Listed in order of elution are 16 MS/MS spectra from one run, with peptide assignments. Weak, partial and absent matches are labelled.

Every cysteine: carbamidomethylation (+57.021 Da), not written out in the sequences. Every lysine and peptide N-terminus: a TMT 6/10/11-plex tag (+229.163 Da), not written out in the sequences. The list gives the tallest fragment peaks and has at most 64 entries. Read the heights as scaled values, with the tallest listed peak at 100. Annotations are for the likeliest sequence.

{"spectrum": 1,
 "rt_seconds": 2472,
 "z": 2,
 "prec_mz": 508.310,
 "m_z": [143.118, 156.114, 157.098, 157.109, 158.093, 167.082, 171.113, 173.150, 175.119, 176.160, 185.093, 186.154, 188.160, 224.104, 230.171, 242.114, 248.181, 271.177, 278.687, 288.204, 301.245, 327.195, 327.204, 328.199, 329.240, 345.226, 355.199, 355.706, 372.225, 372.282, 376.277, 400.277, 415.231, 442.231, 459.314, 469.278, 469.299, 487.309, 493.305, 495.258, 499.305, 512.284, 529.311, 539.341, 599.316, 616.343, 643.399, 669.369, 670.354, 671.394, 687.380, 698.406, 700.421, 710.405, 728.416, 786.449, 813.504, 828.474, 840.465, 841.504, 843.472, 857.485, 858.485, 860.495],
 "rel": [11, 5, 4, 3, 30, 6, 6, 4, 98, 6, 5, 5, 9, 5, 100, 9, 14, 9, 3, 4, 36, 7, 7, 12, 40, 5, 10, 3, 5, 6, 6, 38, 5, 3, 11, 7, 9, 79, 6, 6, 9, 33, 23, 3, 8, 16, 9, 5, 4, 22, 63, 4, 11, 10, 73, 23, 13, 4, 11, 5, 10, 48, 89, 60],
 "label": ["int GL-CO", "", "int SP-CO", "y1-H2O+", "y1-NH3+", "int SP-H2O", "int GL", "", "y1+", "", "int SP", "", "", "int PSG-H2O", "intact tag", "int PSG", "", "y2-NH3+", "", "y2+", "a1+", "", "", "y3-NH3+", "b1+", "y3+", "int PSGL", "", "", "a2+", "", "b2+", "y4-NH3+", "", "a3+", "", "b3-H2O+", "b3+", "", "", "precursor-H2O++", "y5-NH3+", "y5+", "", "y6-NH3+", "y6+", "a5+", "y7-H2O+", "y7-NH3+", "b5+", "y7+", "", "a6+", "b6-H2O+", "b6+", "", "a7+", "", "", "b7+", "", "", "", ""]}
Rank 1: VASPSGLR
Est. probability: 99%
Modified residues: only the fixed ones
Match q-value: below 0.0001
Species: Mus musculus

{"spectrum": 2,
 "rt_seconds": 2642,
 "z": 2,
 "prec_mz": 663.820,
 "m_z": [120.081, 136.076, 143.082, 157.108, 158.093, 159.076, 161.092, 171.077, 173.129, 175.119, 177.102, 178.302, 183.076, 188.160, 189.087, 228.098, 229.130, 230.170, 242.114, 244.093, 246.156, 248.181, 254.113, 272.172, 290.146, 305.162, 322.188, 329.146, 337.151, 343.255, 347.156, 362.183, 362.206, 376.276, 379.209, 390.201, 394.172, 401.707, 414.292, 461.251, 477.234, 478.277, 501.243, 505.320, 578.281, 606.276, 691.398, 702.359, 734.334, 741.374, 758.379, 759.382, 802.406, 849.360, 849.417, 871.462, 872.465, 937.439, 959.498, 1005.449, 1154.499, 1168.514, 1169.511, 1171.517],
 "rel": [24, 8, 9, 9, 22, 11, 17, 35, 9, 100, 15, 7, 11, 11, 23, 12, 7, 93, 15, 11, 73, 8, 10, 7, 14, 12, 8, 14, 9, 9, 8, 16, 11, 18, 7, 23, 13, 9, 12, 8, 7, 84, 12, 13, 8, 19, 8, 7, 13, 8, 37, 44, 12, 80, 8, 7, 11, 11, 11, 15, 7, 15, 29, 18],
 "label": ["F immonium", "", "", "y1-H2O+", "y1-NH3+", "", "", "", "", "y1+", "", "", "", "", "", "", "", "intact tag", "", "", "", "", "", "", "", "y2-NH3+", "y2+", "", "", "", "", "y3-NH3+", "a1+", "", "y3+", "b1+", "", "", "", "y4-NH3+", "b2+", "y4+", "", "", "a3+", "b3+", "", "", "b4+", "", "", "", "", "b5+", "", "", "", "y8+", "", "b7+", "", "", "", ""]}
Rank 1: CSEQDVGFR
Est. probability: 99%
Modified residues: only the fixed ones
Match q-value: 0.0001
Species: Mus musculus

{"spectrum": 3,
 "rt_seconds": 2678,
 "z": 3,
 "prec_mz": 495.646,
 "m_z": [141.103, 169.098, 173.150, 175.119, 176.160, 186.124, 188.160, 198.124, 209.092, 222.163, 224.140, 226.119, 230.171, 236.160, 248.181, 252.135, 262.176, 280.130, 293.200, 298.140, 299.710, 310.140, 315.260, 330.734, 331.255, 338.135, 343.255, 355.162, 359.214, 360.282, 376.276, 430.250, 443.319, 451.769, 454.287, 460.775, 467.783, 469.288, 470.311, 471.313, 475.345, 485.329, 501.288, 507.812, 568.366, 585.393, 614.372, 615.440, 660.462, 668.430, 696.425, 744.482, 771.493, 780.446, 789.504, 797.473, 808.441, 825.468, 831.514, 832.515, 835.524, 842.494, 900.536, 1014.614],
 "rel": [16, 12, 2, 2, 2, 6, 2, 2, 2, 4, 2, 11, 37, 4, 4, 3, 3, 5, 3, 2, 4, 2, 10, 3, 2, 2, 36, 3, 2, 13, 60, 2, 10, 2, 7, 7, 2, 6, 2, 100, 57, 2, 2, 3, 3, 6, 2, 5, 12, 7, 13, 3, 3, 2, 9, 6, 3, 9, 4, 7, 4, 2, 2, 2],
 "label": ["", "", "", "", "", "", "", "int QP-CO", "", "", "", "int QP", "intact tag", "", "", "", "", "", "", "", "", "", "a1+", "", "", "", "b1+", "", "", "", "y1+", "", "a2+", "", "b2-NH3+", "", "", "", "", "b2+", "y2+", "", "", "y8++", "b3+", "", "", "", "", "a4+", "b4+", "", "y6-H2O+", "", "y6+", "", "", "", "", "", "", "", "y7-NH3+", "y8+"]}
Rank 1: LQPQLGSGVK
Est. probability: 65%
Other possibilities: LQPLQGSGVK [10%]
These differ by one swap of neighbours.

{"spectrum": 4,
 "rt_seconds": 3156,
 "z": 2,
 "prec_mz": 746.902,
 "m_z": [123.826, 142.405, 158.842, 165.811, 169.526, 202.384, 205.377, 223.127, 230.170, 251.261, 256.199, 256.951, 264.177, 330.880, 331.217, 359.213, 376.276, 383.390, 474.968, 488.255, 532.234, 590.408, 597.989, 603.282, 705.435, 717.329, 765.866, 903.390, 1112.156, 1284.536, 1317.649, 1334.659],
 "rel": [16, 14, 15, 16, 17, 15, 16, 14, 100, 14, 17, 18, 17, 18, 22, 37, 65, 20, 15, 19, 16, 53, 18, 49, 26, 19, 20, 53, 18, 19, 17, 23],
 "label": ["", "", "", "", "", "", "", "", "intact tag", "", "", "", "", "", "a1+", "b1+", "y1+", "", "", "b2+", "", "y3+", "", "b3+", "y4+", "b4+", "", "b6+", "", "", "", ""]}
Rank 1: EEDNADTLK
Est. probability: 99%
Modified residues: only the fixed ones
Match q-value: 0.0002
Species: Mus musculus

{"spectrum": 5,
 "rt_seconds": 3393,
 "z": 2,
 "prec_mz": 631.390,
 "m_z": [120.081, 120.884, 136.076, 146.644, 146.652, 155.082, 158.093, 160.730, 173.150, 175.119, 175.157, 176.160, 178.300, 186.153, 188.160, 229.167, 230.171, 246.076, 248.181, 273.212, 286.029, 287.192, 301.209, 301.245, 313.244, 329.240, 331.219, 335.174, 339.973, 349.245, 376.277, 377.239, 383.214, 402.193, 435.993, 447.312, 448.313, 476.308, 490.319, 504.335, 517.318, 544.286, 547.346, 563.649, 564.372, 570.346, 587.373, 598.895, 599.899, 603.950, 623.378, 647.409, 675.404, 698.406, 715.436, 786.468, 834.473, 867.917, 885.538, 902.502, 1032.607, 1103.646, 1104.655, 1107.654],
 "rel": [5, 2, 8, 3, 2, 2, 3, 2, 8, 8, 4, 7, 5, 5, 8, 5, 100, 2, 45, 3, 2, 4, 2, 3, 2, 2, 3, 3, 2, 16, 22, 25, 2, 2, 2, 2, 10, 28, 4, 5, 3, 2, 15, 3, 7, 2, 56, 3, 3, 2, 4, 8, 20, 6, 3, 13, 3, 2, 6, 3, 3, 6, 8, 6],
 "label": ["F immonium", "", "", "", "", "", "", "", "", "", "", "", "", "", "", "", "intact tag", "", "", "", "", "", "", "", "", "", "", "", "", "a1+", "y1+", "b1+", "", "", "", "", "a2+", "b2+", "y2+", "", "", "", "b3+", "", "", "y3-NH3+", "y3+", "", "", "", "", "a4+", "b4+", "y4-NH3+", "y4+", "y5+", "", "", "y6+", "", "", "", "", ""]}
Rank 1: FVAQPNK
Est. probability: 99%
Modified residues: only the fixed ones
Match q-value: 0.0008
Species: Mus musculus

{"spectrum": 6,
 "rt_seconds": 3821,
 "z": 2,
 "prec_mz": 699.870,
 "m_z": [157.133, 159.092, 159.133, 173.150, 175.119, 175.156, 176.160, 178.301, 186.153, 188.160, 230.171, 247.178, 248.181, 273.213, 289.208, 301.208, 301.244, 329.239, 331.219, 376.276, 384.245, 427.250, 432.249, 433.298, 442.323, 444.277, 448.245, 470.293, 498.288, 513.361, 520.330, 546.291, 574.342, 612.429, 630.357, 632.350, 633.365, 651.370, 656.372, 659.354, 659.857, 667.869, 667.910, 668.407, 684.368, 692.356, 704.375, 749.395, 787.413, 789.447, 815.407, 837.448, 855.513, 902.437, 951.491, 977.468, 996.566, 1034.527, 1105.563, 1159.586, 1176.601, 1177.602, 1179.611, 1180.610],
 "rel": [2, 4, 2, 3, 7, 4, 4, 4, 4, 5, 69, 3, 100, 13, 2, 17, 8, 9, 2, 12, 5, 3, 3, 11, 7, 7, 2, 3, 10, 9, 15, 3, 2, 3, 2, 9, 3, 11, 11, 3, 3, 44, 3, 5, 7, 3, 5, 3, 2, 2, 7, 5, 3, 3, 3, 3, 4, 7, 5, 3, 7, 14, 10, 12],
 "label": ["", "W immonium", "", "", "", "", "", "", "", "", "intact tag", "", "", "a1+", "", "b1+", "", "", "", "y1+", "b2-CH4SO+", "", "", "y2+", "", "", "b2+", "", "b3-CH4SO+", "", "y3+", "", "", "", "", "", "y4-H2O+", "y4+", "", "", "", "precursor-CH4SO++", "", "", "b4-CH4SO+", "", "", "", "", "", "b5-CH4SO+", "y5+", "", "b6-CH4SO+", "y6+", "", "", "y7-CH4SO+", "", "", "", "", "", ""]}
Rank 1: AM[Oxidation]NWMSGK
Est. probability: 99%
Modified residues: oxidation on M2
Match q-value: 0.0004
Species: Mus musculus

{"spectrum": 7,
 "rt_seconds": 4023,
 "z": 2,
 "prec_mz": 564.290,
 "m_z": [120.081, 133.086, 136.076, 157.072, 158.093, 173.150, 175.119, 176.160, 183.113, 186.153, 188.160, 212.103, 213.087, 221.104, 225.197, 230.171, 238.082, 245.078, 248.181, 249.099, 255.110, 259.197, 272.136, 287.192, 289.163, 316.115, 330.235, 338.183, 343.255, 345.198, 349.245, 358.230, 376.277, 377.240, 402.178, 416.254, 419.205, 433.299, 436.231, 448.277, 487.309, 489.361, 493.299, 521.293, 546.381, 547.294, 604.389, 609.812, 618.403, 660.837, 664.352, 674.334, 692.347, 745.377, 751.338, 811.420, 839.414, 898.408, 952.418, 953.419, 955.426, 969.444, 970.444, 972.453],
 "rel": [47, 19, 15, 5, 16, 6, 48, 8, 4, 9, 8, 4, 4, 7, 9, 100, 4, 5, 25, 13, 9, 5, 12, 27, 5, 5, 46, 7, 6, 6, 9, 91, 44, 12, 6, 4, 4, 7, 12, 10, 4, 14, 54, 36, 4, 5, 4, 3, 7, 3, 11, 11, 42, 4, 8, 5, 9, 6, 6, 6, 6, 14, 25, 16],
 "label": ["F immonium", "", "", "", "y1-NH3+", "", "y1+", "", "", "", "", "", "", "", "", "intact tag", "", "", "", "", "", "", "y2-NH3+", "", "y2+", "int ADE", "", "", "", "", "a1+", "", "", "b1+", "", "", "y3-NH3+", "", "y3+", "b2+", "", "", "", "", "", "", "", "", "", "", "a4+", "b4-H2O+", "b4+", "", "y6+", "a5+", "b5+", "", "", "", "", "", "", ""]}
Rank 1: FADEFNR
Est. probability: 98%
Modified residues: only the fixed ones
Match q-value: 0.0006
Species: Mus musculus

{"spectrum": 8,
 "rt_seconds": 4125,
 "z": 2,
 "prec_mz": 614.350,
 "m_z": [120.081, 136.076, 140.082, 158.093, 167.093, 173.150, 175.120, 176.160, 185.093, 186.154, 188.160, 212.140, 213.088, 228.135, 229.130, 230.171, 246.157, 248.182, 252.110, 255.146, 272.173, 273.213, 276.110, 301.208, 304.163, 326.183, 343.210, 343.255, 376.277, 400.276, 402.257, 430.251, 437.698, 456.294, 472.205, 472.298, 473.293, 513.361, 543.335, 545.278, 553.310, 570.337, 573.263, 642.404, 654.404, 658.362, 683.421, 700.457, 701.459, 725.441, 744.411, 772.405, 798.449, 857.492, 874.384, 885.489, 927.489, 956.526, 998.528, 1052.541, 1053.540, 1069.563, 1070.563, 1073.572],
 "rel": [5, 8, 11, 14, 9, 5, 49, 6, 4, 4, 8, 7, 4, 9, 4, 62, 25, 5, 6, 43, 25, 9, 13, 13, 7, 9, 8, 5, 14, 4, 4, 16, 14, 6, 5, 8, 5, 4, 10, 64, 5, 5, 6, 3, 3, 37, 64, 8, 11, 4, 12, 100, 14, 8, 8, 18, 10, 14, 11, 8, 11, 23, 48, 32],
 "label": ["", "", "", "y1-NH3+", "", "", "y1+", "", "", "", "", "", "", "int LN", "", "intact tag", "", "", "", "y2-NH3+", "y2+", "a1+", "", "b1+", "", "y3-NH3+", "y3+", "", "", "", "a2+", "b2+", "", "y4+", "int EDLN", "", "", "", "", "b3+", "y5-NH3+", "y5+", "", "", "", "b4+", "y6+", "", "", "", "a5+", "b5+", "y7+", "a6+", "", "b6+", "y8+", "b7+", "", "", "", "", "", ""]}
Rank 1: AEDLNIAPR
Est. probability: 99%
Modified residues: only the fixed ones
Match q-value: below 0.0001
Species: Mus musculus

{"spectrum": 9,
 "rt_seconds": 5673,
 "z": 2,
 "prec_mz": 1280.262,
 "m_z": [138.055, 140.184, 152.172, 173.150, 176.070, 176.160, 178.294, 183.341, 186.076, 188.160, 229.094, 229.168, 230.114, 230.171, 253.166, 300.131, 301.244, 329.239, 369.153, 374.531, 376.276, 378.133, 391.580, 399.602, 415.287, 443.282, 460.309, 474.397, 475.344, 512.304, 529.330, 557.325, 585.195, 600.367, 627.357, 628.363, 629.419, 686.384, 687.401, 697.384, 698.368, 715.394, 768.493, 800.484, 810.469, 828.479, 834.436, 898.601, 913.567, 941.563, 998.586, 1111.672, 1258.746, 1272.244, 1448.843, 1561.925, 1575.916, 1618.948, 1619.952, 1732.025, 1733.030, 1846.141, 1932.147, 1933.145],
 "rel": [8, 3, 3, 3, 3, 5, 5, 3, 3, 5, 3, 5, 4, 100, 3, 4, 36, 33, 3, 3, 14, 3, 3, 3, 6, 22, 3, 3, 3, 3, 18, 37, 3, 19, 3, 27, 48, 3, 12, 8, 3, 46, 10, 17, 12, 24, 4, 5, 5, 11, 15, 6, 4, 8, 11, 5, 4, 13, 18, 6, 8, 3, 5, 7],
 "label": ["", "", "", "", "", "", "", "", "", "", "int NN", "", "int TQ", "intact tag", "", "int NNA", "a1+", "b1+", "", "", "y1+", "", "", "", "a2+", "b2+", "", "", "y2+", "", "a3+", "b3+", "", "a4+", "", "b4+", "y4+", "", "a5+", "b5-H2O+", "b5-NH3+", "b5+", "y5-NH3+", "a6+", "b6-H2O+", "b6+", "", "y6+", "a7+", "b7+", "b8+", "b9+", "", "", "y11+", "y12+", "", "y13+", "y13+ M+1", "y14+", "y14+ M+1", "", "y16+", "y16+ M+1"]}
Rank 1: VNNASLIGLGYTQTLRPGVK
Est. probability: 99%
Modified residues: only the fixed ones
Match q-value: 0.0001
Species: Mus musculus

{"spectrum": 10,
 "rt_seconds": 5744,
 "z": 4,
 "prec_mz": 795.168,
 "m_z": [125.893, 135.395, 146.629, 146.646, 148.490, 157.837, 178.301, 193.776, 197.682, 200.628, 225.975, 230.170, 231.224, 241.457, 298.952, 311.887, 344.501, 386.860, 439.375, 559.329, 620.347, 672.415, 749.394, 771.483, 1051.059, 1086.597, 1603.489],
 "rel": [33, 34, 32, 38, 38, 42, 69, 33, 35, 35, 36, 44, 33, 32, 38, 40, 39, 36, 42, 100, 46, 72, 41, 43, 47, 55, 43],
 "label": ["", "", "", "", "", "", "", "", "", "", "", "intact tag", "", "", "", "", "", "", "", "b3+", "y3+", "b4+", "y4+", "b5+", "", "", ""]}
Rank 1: ETVIVEGQTEEIRVTEGVTEEEDK
Est. probability: 60%

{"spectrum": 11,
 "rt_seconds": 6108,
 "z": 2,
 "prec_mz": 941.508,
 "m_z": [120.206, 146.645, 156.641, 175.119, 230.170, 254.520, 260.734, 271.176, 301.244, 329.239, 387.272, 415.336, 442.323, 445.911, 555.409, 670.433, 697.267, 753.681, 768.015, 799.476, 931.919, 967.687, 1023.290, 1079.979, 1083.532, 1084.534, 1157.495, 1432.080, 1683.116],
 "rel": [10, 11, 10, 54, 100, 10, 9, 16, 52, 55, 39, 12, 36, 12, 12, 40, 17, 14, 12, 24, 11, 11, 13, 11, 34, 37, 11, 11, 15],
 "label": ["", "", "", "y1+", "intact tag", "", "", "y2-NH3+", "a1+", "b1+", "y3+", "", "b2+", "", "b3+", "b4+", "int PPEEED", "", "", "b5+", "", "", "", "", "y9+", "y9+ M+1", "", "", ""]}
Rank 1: VLLDEPPEEEDVLR
Est. probability: 99%
Modified residues: only the fixed ones
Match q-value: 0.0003
Species: Mus musculus

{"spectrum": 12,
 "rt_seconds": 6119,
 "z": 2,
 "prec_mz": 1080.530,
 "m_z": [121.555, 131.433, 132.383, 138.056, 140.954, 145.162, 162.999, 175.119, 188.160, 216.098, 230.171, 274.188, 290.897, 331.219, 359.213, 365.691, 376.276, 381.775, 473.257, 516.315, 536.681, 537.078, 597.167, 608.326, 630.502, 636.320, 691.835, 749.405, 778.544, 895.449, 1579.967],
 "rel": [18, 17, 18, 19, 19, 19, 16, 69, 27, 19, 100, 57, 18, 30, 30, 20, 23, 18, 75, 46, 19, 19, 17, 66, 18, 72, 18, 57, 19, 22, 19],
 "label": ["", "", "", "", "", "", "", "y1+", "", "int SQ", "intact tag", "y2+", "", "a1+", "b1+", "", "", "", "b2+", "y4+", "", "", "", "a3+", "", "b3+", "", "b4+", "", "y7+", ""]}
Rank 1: ENYIWSQDYTDLEVR
Est. probability: 99%
Modified residues: only the fixed ones
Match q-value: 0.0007
Species: Mus musculus

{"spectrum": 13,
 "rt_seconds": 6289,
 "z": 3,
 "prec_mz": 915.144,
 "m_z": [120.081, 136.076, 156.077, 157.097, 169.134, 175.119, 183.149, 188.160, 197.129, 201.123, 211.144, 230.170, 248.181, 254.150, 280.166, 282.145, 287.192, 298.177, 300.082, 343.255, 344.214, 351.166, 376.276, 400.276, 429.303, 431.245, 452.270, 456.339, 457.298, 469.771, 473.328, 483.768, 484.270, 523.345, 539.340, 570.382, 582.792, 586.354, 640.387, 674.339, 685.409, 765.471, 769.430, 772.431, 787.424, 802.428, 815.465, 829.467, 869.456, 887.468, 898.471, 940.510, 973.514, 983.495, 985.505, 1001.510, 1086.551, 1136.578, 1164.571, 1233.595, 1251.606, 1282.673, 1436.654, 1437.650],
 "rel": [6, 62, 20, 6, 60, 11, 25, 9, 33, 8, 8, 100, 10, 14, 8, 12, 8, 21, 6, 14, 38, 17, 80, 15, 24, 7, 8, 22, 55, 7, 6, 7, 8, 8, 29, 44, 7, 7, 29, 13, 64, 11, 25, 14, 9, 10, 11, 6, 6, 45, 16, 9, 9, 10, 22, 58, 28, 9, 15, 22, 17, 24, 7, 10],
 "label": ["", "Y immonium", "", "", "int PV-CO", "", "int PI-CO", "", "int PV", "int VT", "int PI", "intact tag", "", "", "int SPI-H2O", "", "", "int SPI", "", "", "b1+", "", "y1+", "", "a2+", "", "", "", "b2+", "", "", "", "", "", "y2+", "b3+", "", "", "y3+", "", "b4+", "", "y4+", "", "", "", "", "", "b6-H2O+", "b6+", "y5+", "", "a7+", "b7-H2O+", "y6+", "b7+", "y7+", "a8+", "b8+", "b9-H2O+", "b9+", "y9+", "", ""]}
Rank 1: NILDSDNYSPIPVTSEETYK
Est. probability: 99%
Modified residues: only the fixed ones
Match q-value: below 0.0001
Species: Mus musculus

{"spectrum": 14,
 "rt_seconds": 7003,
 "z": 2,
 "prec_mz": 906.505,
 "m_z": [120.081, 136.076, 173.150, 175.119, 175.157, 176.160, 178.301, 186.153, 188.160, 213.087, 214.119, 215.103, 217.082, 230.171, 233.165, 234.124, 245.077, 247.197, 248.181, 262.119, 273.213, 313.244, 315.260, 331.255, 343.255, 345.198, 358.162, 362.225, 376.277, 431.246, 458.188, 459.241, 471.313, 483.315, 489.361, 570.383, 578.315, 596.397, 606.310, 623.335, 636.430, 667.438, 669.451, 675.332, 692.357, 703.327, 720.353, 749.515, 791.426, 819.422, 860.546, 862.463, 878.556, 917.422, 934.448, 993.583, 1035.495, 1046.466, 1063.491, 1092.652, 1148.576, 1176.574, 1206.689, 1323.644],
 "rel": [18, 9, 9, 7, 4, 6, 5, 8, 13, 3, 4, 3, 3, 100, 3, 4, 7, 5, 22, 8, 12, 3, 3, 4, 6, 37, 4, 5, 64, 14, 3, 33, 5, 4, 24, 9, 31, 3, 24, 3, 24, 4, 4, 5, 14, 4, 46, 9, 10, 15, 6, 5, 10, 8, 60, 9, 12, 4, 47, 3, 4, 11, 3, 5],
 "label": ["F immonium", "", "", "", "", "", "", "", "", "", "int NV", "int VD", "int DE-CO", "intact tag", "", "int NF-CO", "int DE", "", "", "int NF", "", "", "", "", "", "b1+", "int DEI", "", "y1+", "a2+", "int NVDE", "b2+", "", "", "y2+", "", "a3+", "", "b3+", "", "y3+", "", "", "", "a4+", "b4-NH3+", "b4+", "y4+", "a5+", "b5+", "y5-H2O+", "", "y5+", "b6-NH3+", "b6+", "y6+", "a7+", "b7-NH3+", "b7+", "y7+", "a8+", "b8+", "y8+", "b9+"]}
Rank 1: DNFNVDEIFLK
Est. probability: 99%
Modified residues: only the fixed ones
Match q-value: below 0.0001
Species: Mus musculus

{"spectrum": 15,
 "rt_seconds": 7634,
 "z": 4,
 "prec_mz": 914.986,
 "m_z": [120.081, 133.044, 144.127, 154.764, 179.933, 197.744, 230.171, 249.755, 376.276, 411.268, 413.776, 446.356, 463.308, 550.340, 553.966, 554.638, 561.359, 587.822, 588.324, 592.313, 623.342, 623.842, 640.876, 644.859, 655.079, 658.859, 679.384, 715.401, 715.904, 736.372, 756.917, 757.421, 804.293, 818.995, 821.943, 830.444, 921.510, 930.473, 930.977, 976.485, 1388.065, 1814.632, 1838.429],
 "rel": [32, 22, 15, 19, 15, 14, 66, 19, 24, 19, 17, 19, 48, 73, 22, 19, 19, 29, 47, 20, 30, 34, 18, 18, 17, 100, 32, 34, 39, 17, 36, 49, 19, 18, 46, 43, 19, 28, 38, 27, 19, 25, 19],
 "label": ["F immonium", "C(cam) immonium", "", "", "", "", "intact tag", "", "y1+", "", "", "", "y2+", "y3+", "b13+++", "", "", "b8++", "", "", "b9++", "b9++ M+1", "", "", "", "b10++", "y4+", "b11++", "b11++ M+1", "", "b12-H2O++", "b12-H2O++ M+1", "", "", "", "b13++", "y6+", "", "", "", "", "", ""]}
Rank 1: LLGIHCHNAALTEMCLVAFGNLAELESSK
Est. probability: 90%
Modified residues: only the fixed ones
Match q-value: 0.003

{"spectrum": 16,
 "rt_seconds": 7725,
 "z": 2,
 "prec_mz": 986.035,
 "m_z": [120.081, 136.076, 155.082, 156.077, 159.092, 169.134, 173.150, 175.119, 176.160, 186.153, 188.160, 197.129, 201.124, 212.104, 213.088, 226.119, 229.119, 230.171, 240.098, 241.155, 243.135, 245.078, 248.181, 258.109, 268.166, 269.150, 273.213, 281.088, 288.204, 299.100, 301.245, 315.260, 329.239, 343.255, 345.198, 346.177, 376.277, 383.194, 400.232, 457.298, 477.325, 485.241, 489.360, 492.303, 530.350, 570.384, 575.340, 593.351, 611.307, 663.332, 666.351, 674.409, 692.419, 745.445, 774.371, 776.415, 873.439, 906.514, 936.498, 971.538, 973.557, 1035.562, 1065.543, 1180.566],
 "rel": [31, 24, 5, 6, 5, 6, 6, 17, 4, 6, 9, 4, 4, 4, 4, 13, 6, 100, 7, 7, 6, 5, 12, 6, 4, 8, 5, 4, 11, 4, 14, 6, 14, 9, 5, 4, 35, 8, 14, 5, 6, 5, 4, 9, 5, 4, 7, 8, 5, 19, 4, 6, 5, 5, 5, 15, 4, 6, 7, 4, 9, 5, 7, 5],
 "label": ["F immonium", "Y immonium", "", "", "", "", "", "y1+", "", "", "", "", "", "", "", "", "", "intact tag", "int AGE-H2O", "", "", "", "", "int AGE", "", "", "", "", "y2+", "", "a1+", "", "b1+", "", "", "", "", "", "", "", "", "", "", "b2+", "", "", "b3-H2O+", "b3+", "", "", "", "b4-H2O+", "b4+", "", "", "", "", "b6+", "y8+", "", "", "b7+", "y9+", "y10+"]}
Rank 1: VYTVVDEMFLAGEIR
Est. probability: 99%
Modified residues: only the fixed ones
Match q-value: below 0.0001
Species: Mus musculus

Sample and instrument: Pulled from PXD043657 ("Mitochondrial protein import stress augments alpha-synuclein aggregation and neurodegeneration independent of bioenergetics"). The material is from Mus musculus. Experimental condition: material: spinal cord, Triton X-100 insoluble fraction; extract: 0.5% Triton X-100 insoluble fraction. The digest was prepared with trypsin. Spectrometer: Orbitrap Fusion Lumos.